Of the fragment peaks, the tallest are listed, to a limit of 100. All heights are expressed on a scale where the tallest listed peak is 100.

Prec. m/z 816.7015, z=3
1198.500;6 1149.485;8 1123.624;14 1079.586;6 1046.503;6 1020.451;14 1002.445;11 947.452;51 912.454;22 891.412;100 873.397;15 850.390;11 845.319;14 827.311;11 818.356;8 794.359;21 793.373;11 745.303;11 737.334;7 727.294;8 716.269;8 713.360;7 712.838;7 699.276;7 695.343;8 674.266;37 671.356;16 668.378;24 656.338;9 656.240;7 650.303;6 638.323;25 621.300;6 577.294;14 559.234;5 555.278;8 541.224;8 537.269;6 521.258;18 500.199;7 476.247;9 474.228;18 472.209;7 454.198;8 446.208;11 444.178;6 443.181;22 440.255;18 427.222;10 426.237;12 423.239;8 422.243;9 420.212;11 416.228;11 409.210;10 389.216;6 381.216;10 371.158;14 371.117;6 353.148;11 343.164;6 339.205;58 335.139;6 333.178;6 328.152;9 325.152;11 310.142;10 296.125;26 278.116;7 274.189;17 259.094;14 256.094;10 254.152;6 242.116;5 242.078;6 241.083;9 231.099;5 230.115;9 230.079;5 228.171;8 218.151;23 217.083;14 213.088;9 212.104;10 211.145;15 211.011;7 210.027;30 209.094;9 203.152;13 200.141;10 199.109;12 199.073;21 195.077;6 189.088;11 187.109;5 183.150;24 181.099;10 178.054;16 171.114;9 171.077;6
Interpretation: unassigned
Precursor neutral mass: 2447.083 Da

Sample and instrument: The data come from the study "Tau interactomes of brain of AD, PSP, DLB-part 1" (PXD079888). Sample source (organism): Homo sapiens. Sample conditions: material: postmortem brain; clinical group: progressive supranuclear palsy; treatment: pull-down with T18 anti-misfolded tau antibody. Protein cleavage by trypsin. Measured on Q Exactive (HCD).